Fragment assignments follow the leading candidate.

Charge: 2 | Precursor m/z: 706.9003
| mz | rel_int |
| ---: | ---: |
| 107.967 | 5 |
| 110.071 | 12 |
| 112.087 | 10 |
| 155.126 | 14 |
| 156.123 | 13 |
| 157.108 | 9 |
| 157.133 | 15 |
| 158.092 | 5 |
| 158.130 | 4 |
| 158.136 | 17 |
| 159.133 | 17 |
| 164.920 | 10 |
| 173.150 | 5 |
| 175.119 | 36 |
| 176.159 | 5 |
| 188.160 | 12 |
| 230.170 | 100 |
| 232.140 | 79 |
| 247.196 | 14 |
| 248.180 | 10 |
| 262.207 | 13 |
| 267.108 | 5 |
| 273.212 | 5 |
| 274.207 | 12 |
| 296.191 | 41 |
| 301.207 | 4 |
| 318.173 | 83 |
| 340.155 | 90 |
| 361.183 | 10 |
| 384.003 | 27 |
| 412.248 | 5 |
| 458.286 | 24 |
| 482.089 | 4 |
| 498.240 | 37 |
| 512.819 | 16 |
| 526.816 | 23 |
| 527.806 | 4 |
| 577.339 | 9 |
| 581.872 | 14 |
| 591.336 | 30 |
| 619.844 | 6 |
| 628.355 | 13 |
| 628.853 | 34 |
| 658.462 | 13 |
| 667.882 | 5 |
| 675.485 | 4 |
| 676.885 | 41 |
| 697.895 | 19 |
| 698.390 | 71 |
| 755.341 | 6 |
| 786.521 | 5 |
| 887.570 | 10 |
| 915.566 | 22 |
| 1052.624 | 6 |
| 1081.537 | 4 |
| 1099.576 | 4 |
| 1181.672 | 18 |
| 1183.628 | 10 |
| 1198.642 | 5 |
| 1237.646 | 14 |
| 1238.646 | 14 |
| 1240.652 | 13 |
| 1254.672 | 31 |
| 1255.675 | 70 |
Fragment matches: 230.170 whole tag, 232.140 y2+, 698.390 prec-NH3++, 498.240 y4+, 175.119 y1+, 591.336 b6++, 458.286 b4++, 526.816 b5++, 915.566 b4+, 697.895 prec-H2O++, 1181.672 b6+, 658.462 b2+, 110.071 immonium H, 887.570 a4+, 112.087 immonium R-NH3, 361.183 y3+, 157.108 y1-H2O+, 755.341 y6+, 619.844 b7++, 1052.624 b5+, 786.521 b3+, 158.092 y1-NH3+, 273.212 a1+, 301.207 b1+
Peptide matches:
- [TMT6plex]-AK[TMT6plex]QEHEGR (0.99)
Matched intensity: 43%; Bond coverage: 7 of 7; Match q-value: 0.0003

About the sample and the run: Organism of origin: Mus musculus. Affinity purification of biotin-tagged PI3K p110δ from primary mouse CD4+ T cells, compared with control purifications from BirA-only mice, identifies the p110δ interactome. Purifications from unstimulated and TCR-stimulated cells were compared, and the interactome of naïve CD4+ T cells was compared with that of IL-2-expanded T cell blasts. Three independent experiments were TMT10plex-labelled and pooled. Experimental condition: material: CD4+ T cell blasts; extract: streptavidin affinity purification; mixed: p110δ-AviTag vs control pull-down, unstimulated vs TCR-stimulated. The protein sample was treated with trypsin for digestion. The spectra come from Q Exactive Plus, and fragmentation was by HCD.